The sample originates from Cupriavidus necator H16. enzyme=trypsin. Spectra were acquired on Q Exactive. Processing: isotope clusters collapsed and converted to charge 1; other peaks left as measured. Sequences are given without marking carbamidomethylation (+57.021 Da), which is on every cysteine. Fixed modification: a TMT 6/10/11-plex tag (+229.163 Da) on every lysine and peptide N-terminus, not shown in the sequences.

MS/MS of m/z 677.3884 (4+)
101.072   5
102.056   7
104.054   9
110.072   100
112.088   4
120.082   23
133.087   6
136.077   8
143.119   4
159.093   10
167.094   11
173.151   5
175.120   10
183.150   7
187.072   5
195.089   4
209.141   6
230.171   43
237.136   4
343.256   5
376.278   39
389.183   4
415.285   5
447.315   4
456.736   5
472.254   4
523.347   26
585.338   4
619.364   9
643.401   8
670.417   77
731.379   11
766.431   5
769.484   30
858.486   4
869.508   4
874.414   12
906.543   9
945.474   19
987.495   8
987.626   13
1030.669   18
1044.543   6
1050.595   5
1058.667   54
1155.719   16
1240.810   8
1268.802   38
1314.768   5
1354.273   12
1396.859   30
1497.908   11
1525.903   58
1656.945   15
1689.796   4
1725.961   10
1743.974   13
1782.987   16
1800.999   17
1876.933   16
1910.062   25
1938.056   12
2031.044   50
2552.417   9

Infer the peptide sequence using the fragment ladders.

The precursor m/z of 677.3884 at charge 4+ translates to a neutral mass of 2705.524 Da.

With water plus a proton (19.018) as the starting point, the y ladder from the C-terminus reads:
y1 376.278: +357.260 = K(+229.16)
y2 523.347: +147.069 = F
y3 670.417: +147.070 = F
y4 769.484: +99.067 = V
y5 906.543: +137.059 = H
y7 1050.595: +144.052 = a gap (could be G + S, in either order)
Interval from the last y ion to the full peptide (MH+): 1655.94 = a stretch of undetermined residues

Starting from a proton (1.007), the b series reads from the N-terminus:
b1 343.256: +342.249 = L/I with the terminal +229.16
b(n) 987.626: +644.370 = a stretch of undetermined residues
b(n) 1058.667: +71.041 = A
b(n) 1155.719: +97.052 = P
b(n) 1268.802: +113.083 = L/I
b(n) 1396.859: +128.057 = a gap (could be Q, or A + G, in either order)
b(n) 1525.903: +129.044 = E
b(n) 1656.945: +131.042 = M
b(n) 1743.974: +87.029 = S
b(n) 1800.999: +57.025 = G
b(n) 1938.056: +137.057 = H

These steps get as far as L{644.370}APL{128.057}EMSGHVFFK, leaving the gaps open. L = Leu or Ile.

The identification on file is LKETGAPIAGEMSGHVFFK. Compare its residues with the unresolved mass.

Gap 644.370 -> K[TMT6plex]ETG (644.370)
Gap 128.057 -> AG (128.059)
Whole peptide: calculated 2705.518 Da, measured 2705.524.

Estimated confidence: near certain
Identified fragments:
* 110.072 = imm H
* 670.417 = y3
* 1525.903 = b11
* 1058.667 = b6
* 230.171 = whole tag
* 376.278 = y1
* 1268.802 = b8
* 769.484 = y4
* 1396.859 = b10
* 523.347 = y2
* 1910.062 = a15
* 120.082 = imm F
* 1030.669 = a6
* 1800.999 = b14
* 1155.719 = b7
* 1782.987 = b14-H2O
* 1656.945 = b12
* 1743.974 = b13
* 987.626 = b5
* 1938.056 = b15
* 167.094 = GH-CO internal
* 1497.908 = a11
* 1725.961 = b13-H2O
* 104.054 = imm M
* 906.543 = y5
* 1240.810 = a8
* 102.056 = imm E
* 209.141 = HV-CO internal
* 187.072 = GE internal
* 415.285 = b3^2+
* 343.256 = b1
* 1050.595 = y7
* 195.089 = GH internal
* 237.136 = HV internal